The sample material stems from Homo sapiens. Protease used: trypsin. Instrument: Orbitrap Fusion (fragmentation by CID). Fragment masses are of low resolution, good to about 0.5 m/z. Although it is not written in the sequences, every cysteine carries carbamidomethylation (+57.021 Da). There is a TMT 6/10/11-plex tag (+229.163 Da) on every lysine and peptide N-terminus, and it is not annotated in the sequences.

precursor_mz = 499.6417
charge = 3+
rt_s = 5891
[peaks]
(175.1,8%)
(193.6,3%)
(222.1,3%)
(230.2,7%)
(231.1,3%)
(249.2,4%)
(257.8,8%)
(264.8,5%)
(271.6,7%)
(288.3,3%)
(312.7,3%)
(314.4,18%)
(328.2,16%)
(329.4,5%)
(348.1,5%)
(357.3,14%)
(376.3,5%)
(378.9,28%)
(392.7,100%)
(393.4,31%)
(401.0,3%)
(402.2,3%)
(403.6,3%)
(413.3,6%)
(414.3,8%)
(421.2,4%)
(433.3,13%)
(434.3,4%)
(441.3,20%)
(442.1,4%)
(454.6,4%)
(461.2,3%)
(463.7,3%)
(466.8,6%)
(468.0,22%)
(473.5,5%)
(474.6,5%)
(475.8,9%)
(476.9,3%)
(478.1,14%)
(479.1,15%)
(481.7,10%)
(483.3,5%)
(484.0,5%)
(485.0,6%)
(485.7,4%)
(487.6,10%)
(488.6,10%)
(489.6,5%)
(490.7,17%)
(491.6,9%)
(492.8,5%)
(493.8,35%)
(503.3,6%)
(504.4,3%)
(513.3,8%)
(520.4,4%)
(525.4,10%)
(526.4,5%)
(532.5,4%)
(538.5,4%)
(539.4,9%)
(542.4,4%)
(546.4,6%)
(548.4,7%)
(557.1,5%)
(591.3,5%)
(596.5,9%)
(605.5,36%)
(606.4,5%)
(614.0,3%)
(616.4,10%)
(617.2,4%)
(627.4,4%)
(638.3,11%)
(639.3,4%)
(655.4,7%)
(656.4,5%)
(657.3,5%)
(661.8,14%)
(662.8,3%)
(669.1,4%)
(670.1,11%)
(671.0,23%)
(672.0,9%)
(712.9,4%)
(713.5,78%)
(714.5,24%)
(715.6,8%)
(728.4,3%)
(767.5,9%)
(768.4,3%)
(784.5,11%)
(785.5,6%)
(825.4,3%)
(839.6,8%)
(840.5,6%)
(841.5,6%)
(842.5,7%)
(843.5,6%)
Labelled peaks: 175.1 (y_1) | 288.3 (y_2) | 328.2 (b_4²⁺) | 357.3 (y_6²⁺) | 392.7 (b_5²⁺) | 441.3 (b_6²⁺) | 493.8 (precursor-H2O³⁺) | 503.3 (y_4) | 525.4 (b_3-NH3) | 539.4 (b_8-H2O²⁺) | 542.4 (b_3) | 596.5 (b_9-H2O²⁺) | 605.5 (b_9²⁺) | 616.4 (y_5) | 617.2 (y_5 13C) | 638.3 (b_4-NH3) | 639.3 (b_4-NH3 13C) | 655.4 (b_4) | 661.8 (b_10²⁺) | 713.5 (y_6) | 714.5 (y_6 13C) | 784.5 (b_5) | 785.5 (b_5 13C) | 842.5 (y_7)
Ranked matches: {"RGVLEPLTNLR": "very strong"}
Molecular formula: C63[13C]4H118N19[15N]O18
Error: -0.3 ppm
Bond coverage: 7 of 10
Source protein: Protein TANC1 (TANC1, Q9C0D5)
Position in protein: 567-577
Observed mass: 1495.903 Da